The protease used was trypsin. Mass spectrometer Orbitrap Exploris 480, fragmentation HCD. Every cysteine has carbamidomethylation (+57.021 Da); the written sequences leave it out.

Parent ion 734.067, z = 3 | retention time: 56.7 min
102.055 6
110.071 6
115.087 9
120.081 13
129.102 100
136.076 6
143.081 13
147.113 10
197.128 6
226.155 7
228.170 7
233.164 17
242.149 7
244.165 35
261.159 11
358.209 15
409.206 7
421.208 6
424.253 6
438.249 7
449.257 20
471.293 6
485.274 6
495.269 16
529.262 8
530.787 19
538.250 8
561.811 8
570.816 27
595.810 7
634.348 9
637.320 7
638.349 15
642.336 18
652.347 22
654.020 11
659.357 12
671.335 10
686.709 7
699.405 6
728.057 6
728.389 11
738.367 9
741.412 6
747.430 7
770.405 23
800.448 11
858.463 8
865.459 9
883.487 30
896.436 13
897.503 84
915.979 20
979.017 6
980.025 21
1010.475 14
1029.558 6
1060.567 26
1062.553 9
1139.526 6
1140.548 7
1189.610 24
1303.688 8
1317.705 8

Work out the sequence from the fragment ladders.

Precursor: m/z 734.067; charge: 3+; neutral mass: 2199.179 Da.

From a start of water plus a proton (19.018), the y ions read from the C-terminal end:
y1 147.113: +128.095 = K
y2 244.165: +97.052 = P
y3 358.209: +114.044 = N
y4 471.293: +113.084 = L/I
y6 699.405: +228.112 = possibly D + L/I, or E + V, or M + P (order not shown)
y7 800.448: +101.043 = T
y8 897.503: +97.055 = P
y9 1060.567: +163.064 = Y
y10 1189.610: +129.043 = E
y11 1317.705: +128.095 = K
Interval from the last y ion to the full peptide (MH+): 882.48 = a gap, not read here

b ions read from the N-terminal end; the starting point is a proton (1.007):
b2 143.081: +142.074 = a mass that would fit A + A
b3 242.149: +99.068 = V
b5 485.274: +243.125 = possibly D + K, or R + S (order not shown)
b? 671.335: +186.061 = possibly W, or A + D, or E + G (order not shown)
b? 770.405: +99.070 = V
b? 883.487: +113.082 = L/I
b? 1303.688: +420.201 = a gap, not read here

Combined: [142.074 Da]V[243.125 Da][186.061 Da]VLKEYPT[228.112 Da]LNPK. These steps give only the mass of each gap. I and L are not distinguished.

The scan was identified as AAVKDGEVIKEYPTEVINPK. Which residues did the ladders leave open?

142.074 Da is AA, whose residues add up to 142.074.
243.125 Da is KD, whose residues add up to 243.122.
186.061 Da is GE, whose residues add up to 186.064.
228.112 Da is EV, whose residues add up to 228.111.
Total: 2199.179 Da calculated, 2199.179 Da from the precursor.

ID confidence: very strong
Peak assignments: immonium E 102.055, a2+ 115.087, y1-H2O+ 129.102, immonium Y 136.076, b2+ 143.081, y1+ 147.113, y2-H2O+ 226.155, internal-VK 228.170, b3+ 242.149, y2+ 244.165, y3+ 358.209, internal-KEY 421.208, internal-VINP 424.253, y8++ 449.257, y4+ 471.293, b5+ 485.274, y9++ 530.787, b11-H2O++ 561.811, b11++ 570.816, b12++ 652.347, y11++ 659.357, b7+ 671.335, y18+++ 686.709, y6+ 699.405, parent-H2O+++ 728.057, parent-NH3+++ 728.389, b8+ 770.405, y7+ 800.448, y15++ 858.463, b16++ 865.459, b9+ 883.487, y8+ 897.503, y16++ 915.979, b18++ 979.017, y17++ 980.025, y18++ 1029.558, y9+ 1060.567, y10+ 1189.610, b12+ 1303.688, y11+ 1317.705
Another precursor seems to contribute: LFVHHIQNAENGTTVEFDK/3 at m/z 733.70, with b2+ 261.159, y3+ 409.206, y4+ 538.250, b5+ 634.348, y5+ 637.320, y6+ 738.367, b6+ 747.430, y8+ 896.436, y9+ 1010.475, y10+ 1139.526